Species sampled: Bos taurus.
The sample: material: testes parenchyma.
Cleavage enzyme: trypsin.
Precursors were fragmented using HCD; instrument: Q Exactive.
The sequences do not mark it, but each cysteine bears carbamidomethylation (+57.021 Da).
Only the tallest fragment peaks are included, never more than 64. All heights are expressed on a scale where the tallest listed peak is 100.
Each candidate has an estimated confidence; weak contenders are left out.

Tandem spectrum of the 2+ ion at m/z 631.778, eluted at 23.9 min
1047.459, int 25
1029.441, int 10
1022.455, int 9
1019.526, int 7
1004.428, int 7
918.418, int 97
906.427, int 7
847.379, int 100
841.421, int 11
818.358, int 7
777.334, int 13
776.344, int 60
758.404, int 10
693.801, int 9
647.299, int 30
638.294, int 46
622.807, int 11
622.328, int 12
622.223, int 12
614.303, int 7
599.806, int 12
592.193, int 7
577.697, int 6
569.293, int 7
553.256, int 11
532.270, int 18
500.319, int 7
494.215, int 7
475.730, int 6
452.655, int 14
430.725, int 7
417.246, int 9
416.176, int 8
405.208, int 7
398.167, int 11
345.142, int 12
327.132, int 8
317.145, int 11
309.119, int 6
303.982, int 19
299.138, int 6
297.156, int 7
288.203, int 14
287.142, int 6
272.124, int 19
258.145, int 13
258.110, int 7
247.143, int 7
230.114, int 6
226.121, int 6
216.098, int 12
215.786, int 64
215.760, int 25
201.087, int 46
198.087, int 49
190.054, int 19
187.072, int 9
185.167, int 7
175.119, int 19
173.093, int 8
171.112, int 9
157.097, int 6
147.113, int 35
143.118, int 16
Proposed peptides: {"GSAEAAEDDEIR": "near certain, 99%"}
Modified residues: none
Molecular formula: C49H79N15O24
Theoretical neutral mass: 1261.5422 Da
Bonds covered: 9 of 11
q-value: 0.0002
Protein: Protocadherin-16 (DCHS1, A0AAA9S2A5)
Protein positions: 3111-3122
Species: Bos taurus
Precursor neutral mass: 1261.541 Da
Residues whose order the peaks leave open: G1-A3
Fragment ions: {"internal-AE-28": 173.09, "y1": 175.12, "b3-18": 198.09, "internal-AE": 201.09, "b3": 216.10, "internal-AEA": 272.12, "y2": 288.20, "a4": 317.15, "b4-18": 327.13, "b4": 345.14, "b5-18": 398.17, "b5": 416.18, "y3": 417.25, "y4": 532.27, "y5": 647.30, "y6": 776.34, "y7": 847.38, "y8": 918.42, "y9-18": 1029.44, "y9": 1047.46}